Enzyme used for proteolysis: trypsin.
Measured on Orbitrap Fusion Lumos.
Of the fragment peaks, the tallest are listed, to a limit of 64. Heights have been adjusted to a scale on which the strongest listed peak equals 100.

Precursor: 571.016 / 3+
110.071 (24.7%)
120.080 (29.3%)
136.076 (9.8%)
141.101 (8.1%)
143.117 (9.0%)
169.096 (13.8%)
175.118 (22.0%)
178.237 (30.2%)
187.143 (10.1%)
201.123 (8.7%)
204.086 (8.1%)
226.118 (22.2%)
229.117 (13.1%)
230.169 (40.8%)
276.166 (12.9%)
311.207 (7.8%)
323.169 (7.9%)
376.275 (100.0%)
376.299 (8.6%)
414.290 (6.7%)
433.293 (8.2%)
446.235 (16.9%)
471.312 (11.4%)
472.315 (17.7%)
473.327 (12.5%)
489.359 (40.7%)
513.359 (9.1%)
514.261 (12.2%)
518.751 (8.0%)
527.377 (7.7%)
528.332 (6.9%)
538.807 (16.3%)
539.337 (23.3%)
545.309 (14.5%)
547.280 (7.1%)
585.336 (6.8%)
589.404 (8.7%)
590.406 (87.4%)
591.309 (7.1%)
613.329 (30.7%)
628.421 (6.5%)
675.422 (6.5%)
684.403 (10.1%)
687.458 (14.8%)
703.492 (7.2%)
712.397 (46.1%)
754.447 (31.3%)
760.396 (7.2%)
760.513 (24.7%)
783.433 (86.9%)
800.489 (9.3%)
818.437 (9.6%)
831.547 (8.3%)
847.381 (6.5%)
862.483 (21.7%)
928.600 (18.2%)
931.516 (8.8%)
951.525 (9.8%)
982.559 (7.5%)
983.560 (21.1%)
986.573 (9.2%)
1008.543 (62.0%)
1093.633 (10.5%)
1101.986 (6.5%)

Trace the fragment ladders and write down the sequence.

The 3+ precursor ion, m/z 571.016, has neutral mass 1710.026 Da.

Beginning at water plus a proton (19.018), read the y ions from the C-terminus:
y1 376.275: +357.257 = K(+229.16)
y2 489.359: +113.084 = L/I
y3 590.406: +101.047 = T
y4 703.492: +113.086 = L/I
y5 760.513: +57.021 = G
y6 831.547: +71.034 = A
y7 928.600: +97.053 = P
Subtracting the last y ion from MH+: 782.43 = an unread stretch

Start at 1.007 (a proton) and follow the b series from the N-terminus:
b? 514.261: +513.254 = an unread stretch
b? 613.329: +99.068 = V
b? 712.397: +99.068 = V
b? 783.433: +71.036 = A
b? 951.525: +168.092 = possibly A + P
b? 1008.543: +57.018 = G

So far the sequence reads <513.254>VVAPAGLTLK(+229.16), with masses in place of the unread parts. Leu and Ile weigh the same, so both are written L.

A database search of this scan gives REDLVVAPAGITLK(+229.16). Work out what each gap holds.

513.254: REDL, 513.255 by calculation
Its calculated mass is 1710.024 Da, and the precursor gives 1710.026.

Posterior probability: 99%
Assigned peaks: {"internal AP-CO": 141.101, "internal AP": 169.096, "internal DL-CO": 201.123, "internal PAG": 226.118, "internal DL": 229.117, "cleaved tag": 230.169, "y1": 376.275, "y2": 489.359, "b4": 514.261, "a5": 585.336, "y3": 590.406, "b5": 613.329, "a6": 684.403, "y4": 703.492, "b6": 712.397, "y5": 760.513, "b7": 783.433, "y6": 831.547, "b8-H2O": 862.483, "y7": 928.600, "b9": 951.525, "b10": 1008.543}